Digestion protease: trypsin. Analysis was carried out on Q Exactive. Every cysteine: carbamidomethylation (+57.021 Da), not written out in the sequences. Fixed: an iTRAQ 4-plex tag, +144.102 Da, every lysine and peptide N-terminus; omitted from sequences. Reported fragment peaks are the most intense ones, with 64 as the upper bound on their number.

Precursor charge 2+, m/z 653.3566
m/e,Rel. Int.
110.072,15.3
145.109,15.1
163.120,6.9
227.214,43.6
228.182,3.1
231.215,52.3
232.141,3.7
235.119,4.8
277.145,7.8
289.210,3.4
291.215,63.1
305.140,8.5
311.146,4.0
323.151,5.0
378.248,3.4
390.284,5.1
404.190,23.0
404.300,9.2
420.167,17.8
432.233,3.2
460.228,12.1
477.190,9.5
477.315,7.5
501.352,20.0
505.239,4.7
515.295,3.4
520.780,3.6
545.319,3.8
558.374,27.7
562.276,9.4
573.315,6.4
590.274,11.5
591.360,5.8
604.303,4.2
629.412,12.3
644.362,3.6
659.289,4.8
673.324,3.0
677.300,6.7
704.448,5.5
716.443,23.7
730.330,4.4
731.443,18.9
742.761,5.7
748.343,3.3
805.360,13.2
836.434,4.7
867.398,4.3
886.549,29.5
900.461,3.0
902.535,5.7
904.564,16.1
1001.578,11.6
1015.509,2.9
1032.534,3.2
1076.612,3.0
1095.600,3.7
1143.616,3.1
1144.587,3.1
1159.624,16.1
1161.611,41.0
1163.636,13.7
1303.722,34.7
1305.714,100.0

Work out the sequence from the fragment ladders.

Precursor: m/z 653.3566; charge: 2+; neutral mass: 1304.699 Da.

We read the y series from the C-terminus, starting from water plus a proton (19.018):
y1 291.215: +272.197 = K(+144.10)
y2 404.300: +113.085 = L/I
y3 501.352: +97.052 = P
y4 558.374: +57.022 = G
y5 629.412: +71.038 = A
y6 716.443: +87.031 = S
y8 886.549: +170.106 = possibly A + V, or G + L/I
y9 1001.578: +115.029 = a gap consistent with D
Subtracting the last y ion from MH+: 304.13 = C(+57.02) with the terminal +144.10

b ladder as read from the N-terminus, with a proton (1.007) as the base:
b1 305.140: +304.133 = C(+57.02) with the terminal +144.10
b2 420.167: +115.027 = a gap consistent with D
b3 477.190: +57.023 = G
b4 590.274: +113.084 = L/I
b5 677.300: +87.026 = S
b6 748.343: +71.043 = A
b7 805.360: +57.017 = G
b9 1015.509: +210.149 = possibly L/I + P
Last b -> MH+ - H2O (whole peptide): 272.19 = K(+144.10)

Reading, N- to C-terminus: C(115.027 Da)GLSAGPLK (unresolved stretches are given as masses). Mass does not tell L from I, so L stands for either.

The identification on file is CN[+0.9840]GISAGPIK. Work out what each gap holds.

115.027 Da is N[+0.9840], whose residues add up to 115.027.
Calculated mass 1304.700 Da; observed 1304.699 Da.

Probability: 0.99
Assignments:
| m/z | ion |
|---|---|
| 291.215 | y1 |
| 404.300 | y2 |
| 501.352 | y3 |
| 558.374 | y4 |
| 629.412 | y5 |
| 716.443 | y6 |
| 886.549 | y8 |
| 1001.578 | y9 |
| 305.140 | b1 |
| 420.167 | b2 |
| 477.190 | b3 |
| 590.274 | b4 |
| 677.300 | b5 |
| 748.343 | b6 |
| 805.360 | b7 |
| 1015.509 | b9 |
| 659.289 | b5-H2O |
| 730.330 | b6-H2O |
| 277.145 | a1 |
| 562.276 | a4 |
| 1305.714 | parent |
| 145.109 | tag ion |